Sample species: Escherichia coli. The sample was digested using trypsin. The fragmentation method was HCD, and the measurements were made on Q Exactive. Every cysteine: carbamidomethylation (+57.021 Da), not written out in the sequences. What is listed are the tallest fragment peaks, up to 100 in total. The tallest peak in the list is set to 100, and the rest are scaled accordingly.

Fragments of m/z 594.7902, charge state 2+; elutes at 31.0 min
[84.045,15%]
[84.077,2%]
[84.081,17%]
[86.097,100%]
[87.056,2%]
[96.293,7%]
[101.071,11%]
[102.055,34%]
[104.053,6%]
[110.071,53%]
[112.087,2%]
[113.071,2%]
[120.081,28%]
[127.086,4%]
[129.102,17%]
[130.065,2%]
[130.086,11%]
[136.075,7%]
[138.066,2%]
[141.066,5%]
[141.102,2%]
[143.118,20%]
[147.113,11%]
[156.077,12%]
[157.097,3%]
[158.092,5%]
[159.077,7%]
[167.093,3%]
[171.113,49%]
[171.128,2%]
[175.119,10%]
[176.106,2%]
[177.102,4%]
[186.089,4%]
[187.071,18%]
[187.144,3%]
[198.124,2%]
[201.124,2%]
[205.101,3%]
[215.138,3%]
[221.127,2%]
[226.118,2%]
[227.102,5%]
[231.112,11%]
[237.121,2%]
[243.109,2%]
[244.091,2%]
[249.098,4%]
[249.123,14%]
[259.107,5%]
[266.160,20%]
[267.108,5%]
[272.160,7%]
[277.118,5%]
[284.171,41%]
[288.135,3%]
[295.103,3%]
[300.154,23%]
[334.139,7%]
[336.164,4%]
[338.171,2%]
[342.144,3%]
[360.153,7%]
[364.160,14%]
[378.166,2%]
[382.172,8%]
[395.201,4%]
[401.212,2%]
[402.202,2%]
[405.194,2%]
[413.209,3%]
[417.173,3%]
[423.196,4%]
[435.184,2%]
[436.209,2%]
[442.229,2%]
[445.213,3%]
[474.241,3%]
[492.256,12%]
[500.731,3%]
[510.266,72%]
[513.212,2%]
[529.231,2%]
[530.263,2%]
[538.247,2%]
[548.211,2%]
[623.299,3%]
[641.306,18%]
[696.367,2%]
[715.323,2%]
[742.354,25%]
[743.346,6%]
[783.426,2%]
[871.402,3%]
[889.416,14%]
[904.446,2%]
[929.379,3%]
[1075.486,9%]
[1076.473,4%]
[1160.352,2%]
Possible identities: {"LGEFTMPEHK": 0.99}
Chemical formula: C53H81N13O16S
Backbone bonds with an ion: 9 of 9
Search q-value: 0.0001
Source protein: Right origin-binding protein (rob, P0ACI1)
Protein's organism: Escherichia coli
Precursor neutral mass: 1187.566 Da
Order not fixed by the main ion series: none
Fragment ions: y1 at 147.113, y2 at 284.171, y3 at 413.209, y4 at 510.266, y5 at 641.306, y6 at 742.354, y7 at 889.416, y7++ at 445.213, y9 at 1075.486, y9++ at 538.247, b2 at 171.113, b3 at 300.154, y1-H2O at 129.102, y1-NH3 at 130.086, y2-H2O at 266.160, y3-H2O at 395.201, y4-H2O at 492.256, y5-H2O at 623.299, y7-H2O++ at 436.209, y8-H2O++ at 500.731, b5-H2O at 530.263, a2 at 143.118, a3 at 272.160, internal GE-CO at 159.077, internal GE at 187.071, internal FT-CO at 221.127, internal PE at 227.102, internal FT-H2O at 231.112, internal EH-H2O at 249.098, internal FT at 249.123, internal EF-H2O at 259.107, internal EH at 267.108, internal EF at 277.118, internal GEF at 334.139, internal EFT-H2O at 360.153, internal PEH at 364.160, internal EFT at 378.166, internal GEFT at 435.184, E-H2O immonium at 84.045, K-NH3 immonium at 84.081, L/I immonium at 86.097, E immonium at 102.055, M immonium at 104.053, H immonium at 110.071, F immonium at 120.081